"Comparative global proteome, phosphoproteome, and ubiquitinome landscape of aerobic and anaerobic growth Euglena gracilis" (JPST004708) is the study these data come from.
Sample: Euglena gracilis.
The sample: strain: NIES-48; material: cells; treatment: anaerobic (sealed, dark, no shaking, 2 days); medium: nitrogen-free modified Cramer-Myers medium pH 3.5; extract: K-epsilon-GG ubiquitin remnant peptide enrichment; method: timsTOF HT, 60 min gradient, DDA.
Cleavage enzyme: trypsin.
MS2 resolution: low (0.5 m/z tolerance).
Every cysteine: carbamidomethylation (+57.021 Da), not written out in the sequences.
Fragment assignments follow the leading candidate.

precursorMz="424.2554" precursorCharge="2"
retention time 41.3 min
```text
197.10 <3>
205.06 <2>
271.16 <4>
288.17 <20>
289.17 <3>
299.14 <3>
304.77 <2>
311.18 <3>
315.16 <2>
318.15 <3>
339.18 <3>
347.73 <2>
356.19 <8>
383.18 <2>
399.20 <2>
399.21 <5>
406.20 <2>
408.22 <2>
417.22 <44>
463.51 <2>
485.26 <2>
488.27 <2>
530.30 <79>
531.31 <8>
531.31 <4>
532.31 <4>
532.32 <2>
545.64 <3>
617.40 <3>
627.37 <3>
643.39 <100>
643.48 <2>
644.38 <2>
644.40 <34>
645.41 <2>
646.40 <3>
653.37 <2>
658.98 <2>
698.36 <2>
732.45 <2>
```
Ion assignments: 205.06 (b2), 271.16 (y2-NH3), 288.17 (y2), 318.15 (b3), 399.21 (y3-H2O), 417.22 (y3), 530.30 (y4), 531.31 (y4 isotope), 643.39 (y5)
Proposed sequence: GFLIELR (firm)
Modifications: none | Molecular formula: C40H66N10O10 | Mass error: -0.1 ppm | Matched intensity: 71% | Cleavages seen: 4 of 6 | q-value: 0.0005 | Source protein: ATP synthase subunit alpha, chloroplastic (atpA, P30392) | Protein positions: 456-462 | Order not shown by the fragments: G1-F2, L6-R7